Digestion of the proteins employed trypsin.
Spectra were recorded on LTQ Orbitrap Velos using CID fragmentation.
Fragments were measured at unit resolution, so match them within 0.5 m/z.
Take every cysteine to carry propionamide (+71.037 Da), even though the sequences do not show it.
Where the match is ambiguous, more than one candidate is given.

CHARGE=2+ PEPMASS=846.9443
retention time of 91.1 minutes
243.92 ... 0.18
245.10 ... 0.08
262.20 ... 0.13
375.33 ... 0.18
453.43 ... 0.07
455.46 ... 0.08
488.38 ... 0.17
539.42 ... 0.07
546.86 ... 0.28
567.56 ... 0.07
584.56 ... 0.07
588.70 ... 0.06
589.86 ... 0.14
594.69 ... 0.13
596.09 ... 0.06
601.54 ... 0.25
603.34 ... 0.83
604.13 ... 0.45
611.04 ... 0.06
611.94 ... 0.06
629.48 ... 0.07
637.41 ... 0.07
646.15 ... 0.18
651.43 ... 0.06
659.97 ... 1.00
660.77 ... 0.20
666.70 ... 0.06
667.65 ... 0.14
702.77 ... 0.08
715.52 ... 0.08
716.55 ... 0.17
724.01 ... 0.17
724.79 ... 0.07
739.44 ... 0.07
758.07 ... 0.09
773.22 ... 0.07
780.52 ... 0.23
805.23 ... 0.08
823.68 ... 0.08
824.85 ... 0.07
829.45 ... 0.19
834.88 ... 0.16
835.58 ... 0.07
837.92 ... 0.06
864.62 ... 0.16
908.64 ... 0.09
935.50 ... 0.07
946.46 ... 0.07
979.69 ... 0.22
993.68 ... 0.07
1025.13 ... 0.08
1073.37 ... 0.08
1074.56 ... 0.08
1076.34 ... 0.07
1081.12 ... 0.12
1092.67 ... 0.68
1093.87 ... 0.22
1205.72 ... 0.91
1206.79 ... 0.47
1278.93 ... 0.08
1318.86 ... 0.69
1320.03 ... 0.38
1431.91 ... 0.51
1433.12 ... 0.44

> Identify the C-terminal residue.
Aspartate (D)

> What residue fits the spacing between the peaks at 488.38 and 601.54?
The gap equals 113.16 and corresponds to leucine or isoleucine (L/I), which has a residue mass of 113.08.

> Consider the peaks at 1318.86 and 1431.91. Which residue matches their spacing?
A difference of 113.05 is observed; it matches leucine or isoleucine (L/I), residue mass 113.08.

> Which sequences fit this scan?
LQGVHDDVDIILLQD [99%]

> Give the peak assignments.
y2	262.20
y3	375.33
y4	488.38
b10^2	546.86
y5-NH3	584.56
y5	601.54
b11^2	603.34
b12^2	659.97
b13^2	716.55
b14^2	780.52
y7	829.45
b8	864.62
b9	979.69
b10-H2O	1074.56
b10	1092.67
b11	1205.72
b11 iso1	1206.79
b12	1318.86
b12 iso1	1320.03
b13	1431.91

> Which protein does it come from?
Costars family protein ABRACL (ABRACL, Q9P1F3), residues 67 to 81.

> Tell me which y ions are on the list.
y2, y3, y4, y5 and y7.

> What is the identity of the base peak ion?
Assignment for m/z 659.97: b12^2, i.e. the first 12 residues (LQGVHDDVDIIL), charge 2+.

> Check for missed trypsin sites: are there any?
Count: 0.